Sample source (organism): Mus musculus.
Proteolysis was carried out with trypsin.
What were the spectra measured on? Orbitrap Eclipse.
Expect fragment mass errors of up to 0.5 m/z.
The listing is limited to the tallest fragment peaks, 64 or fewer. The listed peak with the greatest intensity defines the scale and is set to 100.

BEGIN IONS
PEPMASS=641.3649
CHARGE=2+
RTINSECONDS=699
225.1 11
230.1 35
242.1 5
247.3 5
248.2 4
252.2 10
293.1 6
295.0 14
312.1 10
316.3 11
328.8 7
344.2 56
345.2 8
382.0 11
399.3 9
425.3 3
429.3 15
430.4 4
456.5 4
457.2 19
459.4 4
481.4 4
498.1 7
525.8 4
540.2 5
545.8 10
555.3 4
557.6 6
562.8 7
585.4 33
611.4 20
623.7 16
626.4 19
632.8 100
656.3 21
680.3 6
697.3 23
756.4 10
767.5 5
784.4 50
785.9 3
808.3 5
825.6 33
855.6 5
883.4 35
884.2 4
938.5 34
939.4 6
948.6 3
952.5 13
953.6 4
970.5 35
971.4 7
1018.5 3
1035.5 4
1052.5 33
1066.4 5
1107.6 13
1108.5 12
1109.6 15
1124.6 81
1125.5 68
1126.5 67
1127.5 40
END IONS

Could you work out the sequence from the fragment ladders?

The neutral mass is 1280.715 Da for the 2+ precursor at m/z 641.3649.

Stepping through the y ions from the C-terminus, beginning from water plus a proton (19.018):
y2 312.1: +293.1 = maybe H + R; order not shown
y3 399.3: +87.2 = S
y4 498.1: +98.8 = V
y5 626.4: +128.3 = Q
y6 697.3: +70.9 = A
y7 825.6: +128.3 = Q
y8 938.5: +112.9 = L/I
How far from the last y ion to MH+? 343.2 = N with the terminal +229.16

We read the b series from the N-terminus, starting from a proton (1.007):
b1 344.2: +343.2 = N with the terminal +229.16
b2 457.2: +113.0 = L/I
b3 585.4: +128.2 = Q
b4 656.3: +70.9 = A
b5 784.4: +128.1 = Q
b6 883.4: +99.0 = V
b7 970.5: +87.1 = S
b8 1107.6: +137.1 = H
MH+ - H2O - last b ion: 156.1 = R

The match is (+229.16)-NLQAQVSHR (calculated mass 1280.715 Da). The mass differences alone cannot distinguish L from I.

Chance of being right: 0.99
Fragment matches: 312.1 y2, 316.3 a1, 344.2 b1, 399.3 y3, 429.3 a2, 457.2 b2, 498.1 y4, 585.4 b3, 626.4 y5, 632.8 precursor-18^2+, 656.3 b4, 680.3 y6-17, 697.3 y6, 767.5 b5-17, 784.4 b5, 808.3 y7-17, 825.6 y7, 883.4 b6, 938.5 y8, 939.4 y8 13C, 952.5 b7-18, 970.5 b7, 971.4 b7 13C, 1107.6 b8